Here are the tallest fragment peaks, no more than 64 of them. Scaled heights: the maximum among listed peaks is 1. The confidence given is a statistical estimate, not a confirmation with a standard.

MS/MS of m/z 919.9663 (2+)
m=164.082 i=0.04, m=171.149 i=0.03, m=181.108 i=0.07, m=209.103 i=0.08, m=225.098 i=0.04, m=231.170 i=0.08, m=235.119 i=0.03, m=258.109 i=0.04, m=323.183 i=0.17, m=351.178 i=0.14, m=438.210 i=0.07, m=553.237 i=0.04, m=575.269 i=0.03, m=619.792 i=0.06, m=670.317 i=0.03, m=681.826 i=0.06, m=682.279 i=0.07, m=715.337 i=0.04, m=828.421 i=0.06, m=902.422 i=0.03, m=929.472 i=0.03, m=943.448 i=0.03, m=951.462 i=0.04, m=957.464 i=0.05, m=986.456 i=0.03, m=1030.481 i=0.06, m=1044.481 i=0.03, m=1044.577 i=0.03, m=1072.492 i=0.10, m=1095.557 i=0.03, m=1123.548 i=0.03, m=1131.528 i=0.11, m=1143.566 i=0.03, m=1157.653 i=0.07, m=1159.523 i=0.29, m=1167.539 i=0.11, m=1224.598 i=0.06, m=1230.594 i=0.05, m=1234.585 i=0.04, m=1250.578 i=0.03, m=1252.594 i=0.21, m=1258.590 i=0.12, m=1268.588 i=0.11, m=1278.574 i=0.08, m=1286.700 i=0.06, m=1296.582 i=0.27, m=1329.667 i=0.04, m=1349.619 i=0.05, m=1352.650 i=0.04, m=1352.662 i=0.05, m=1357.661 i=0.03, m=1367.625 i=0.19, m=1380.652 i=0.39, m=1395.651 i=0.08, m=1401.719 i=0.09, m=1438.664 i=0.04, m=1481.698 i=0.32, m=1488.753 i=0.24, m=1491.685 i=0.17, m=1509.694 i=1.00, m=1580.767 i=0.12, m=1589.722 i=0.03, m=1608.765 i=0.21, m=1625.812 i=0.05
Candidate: AAAHSDEIRATEQEVVL, high
Modified residues: none; Formula: C77H127N23O29; Calculated monoisotopic mass: 1837.9170 Da; Precursor error: +0.6 ppm; From protein: Gut-specific cysteine proteinase (cpr-1, P25807)
Peaks accounted for: 231.170 [y2]; 1044.577 [y9]; 1157.653 [y10]; 1286.700 [y11]; 1401.719 [y12]; 1488.753 [y13]; 1625.812 [y14]; 351.178 [b4]; 438.210 [b5]; 553.237 [b6]; 682.279 [b7]; 951.462 [b9]; 1123.548 [b11]; 1252.594 [b12]; 1380.652 [b13]; 1509.694 [b14]; 1608.765 [b15]; 1234.585 [b12-H2O]; 681.826 [b13-H2O^2]; 1491.685 [b14-H2O]; 323.183 [a4]; 1095.557 [a11]; 1224.598 [a12]; 1352.662 [a13]; 1481.698 [a14]; 1580.767 [a15]; 181.108 [internal-AH-CO]; 209.103 [internal-AH]; 225.098 [internal-HS]; 258.109 [internal-EQ]

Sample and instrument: The sample derives from Caenorhabditis elegans. The sample: strain: syp-4::ha(ie29); gfp::cosa-1(meIs8); genotype: HA-tagged SYP-4, GFP-tagged COSA-1; material: meiotic nuclei from germline; time: young adult (48 hours after L1); medium: peptone-enriched nematode growth medium with E. coli OP50; treatment: bait: anti-HA antibody (SYP-4::HA); extract: anti-HA immunoprecipitation, in-gel digestion. The sample was digested using chymotrypsin.